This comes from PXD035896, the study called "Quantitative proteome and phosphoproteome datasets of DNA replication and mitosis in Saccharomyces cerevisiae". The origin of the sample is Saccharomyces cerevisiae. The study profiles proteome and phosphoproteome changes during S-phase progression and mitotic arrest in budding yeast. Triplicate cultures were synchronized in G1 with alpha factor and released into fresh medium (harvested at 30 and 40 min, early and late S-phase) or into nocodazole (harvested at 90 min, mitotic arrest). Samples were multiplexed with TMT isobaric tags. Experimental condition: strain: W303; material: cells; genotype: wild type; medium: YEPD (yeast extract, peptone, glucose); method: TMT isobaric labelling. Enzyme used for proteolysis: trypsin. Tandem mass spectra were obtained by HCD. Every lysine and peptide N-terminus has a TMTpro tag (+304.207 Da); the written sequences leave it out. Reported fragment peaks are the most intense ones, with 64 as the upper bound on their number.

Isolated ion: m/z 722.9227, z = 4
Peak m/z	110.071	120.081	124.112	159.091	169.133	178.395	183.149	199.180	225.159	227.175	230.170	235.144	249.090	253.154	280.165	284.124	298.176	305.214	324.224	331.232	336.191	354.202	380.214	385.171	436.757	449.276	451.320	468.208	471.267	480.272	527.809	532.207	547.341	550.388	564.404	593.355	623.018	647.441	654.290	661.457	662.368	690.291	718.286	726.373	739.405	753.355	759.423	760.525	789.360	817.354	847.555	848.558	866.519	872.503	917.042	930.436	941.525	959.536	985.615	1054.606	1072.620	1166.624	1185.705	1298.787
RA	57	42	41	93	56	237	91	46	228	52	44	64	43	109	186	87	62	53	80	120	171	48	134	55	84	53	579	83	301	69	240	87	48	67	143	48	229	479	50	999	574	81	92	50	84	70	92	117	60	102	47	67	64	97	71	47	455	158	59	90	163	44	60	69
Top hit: ELDPISLILIPGETM[Oxidation]WVPIK - highly likely, 95%
Share of listed intensity explained: 55%; Backbone bonds with an ion: 13 of 19; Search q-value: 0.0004; Measured neutral mass: 2887.662 Da; Order not shown by the fragments: E1-L2, P11-W16
Ions assigned: imm. W (159.091), int. LI-CO (199.180), int. LI (227.175), int. TM[Oxidation] (249.090), int. PIS-H2O (280.165), int. PGE (284.124), int. PIS (298.176), whole tag (305.214), y3(2+) (331.232), int. PGET (385.171), y1 (451.320), int. PGETM[Oxidation] (532.207), b2 (547.341), y2 (564.404), y3 (661.457), b3 (662.368), int. PGETM[Oxidation]W (718.286), y10(2+) (739.405), b4 (759.423), y4 (760.525), b5 (872.503), b6-H2O (941.525), b6 (959.536), b7-H2O (1054.606), b7 (1072.620), b8 (1185.705), b9 (1298.787)